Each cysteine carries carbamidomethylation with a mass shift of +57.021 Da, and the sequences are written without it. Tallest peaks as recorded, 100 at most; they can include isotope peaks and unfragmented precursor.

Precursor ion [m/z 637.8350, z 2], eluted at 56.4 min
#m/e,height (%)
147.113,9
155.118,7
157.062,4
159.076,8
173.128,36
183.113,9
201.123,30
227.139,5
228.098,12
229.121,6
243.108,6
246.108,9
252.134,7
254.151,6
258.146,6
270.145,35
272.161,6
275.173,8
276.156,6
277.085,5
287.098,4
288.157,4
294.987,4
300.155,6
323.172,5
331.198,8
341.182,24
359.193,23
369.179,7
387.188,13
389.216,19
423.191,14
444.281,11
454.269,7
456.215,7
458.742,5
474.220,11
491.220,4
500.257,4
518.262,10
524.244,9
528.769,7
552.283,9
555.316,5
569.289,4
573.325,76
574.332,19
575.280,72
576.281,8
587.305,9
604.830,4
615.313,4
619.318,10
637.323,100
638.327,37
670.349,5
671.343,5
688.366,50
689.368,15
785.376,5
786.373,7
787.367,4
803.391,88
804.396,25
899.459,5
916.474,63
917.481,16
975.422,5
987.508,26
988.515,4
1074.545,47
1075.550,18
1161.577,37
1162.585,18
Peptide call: LSSALDIGENQK
Probability: 0.99
PTMs: none
Mass error: +3.2 ppm
From protein: Dolichyl-diphosphooligosaccharide--protein glycosyltransferase subunit 2 (BV898_09565, A0A1W0WM13)
Position in protein: 75-86
Organism: Hypsibius exemplaris
Measured neutral mass: 1273.655 Da
Order taken from the database: none
Peak assignments:
* 147.11 = y1
* 159.08 = internal SA
* 173.13 = a2
* 183.11 = b2-H2O
* 201.12 = b2
* 228.10 = internal SSA-H2O
* 229.12 = internal LD
* 243.11 = internal NQ
* 246.11 = internal SSA
* 254.15 = internal SAL-H2O
* 258.15 = y2-NH3
* 270.15 = b3-H2O
* 272.16 = internal SAL
* 275.17 = y2
* 288.16 = b3
* 300.16 = internal ALD
* 331.20 = a4
* 341.18 = b4-H2O
* 359.19 = b4
* 387.19 = internal SALD
* 389.22 = y3
* 454.27 = b5-H2O
* 458.74 = y8^2
* 518.26 = y4
* 528.77 = y10-H2O^2
* 569.29 = b6-H2O
* 575.28 = y5
* 576.28 = y5 M+1
* 587.31 = b6
* 670.35 = y6-H2O
* 671.34 = y6-NH3
* 688.37 = y6
* 689.37 = y6 M+1
* 785.38 = y7-H2O
* 786.37 = y7-NH3
* 803.39 = y7
* 804.40 = y7 M+1
* 899.46 = y8-NH3
* 916.47 = y8
* 917.48 = y8 M+1
* 987.51 = y9
* 988.52 = y9 M+1
* 1074.55 = y10
* 1075.55 = y10 M+1
* 1161.58 = y11
* 1162.59 = y11 M+1

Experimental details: Organisms in this study: Ramazzottius varieornatus and Hypsibius exemplaris. Sample conditions: material: storage cells; treatment: starved 48 h. The proteins underwent trypsin digestion. Mass spectrometer: Orbitrap Exploris 480. Fragmentation method: HCD.